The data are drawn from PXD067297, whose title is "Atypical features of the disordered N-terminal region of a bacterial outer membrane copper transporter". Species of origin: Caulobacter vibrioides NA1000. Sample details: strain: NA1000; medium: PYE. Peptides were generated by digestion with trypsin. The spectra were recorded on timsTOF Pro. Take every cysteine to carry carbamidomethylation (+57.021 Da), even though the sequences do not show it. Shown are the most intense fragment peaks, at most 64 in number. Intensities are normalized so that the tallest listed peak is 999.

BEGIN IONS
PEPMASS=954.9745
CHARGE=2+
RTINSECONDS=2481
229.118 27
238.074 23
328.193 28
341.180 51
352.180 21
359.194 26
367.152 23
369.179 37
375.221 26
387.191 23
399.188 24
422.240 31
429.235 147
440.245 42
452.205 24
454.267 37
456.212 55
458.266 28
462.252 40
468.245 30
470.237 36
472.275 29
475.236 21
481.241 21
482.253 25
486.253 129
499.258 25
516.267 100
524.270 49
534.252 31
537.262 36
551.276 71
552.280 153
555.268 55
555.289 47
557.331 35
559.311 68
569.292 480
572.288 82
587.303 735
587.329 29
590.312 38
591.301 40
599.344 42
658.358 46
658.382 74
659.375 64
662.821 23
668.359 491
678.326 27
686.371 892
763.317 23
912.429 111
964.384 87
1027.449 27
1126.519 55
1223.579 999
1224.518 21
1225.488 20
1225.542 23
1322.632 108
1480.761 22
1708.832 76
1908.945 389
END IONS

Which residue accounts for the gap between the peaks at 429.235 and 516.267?
A residue mass of 87.032, that of serine (S), matches the observed gap of 87.032.

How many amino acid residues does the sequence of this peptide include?
18 residues.

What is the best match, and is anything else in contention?
TVLDSAVPVDSFSESDIK - 99%

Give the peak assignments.
y11+ (1223.579); b7+ (686.371); b6+ (587.303); b7-H2O+ (668.359); b6-H2O+ (569.292); precursor+ (1908.945); b4+ (429.235); y8+ (912.429); y12+ (1322.632); b5+ (516.267); y16+ (1708.832); a6+ (559.311); y10+ (1126.519); y5+ (591.301); y4+ (462.252); internal-LD (229.118); y6+ (678.326); y9+ (1027.449); y3+ (375.221); internal-PVDS (399.188)